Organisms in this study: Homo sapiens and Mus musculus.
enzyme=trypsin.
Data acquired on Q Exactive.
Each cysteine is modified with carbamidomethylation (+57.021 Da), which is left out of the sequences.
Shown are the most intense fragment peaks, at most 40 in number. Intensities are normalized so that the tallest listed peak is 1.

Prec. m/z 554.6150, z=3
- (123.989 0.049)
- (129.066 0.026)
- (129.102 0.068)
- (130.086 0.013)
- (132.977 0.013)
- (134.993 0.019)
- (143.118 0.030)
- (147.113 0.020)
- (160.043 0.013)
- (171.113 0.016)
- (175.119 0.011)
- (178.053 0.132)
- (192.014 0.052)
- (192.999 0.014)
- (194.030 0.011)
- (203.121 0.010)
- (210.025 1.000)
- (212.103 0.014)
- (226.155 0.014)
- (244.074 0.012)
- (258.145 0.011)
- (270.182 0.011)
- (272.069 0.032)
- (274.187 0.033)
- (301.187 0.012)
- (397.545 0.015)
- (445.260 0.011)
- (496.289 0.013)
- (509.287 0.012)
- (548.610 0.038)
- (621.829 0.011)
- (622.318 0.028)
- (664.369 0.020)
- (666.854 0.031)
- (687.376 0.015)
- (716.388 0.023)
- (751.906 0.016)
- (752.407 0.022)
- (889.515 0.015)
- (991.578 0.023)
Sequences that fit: {"QCLQENPKFLQEK": 0.90}
Modifications: only the fixed ones
Elemental formula: C72H116N20O23S
Mass error: -0.7 ppm
Explained intensity: 15%
Bonds covered: 4 of 12
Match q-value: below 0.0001
Protein's organism: Homo sapiens
Measured neutral mass: 1660.823 Da
Peak labels: 129.102 [y(1)-H2O], 130.086 [y(1)-NH3], 147.113 [y(1)], 258.145 [y(2)-H2O], 272.069 [b(2)-NH3], 445.260 [y(7)++], 548.610 [parent-H2O+++], 621.829 [y(10)-H2O++], 622.318 [y(10)-NH3++], 664.369 [y(5)], 687.376 [y(11)++], 889.515 [y(7)]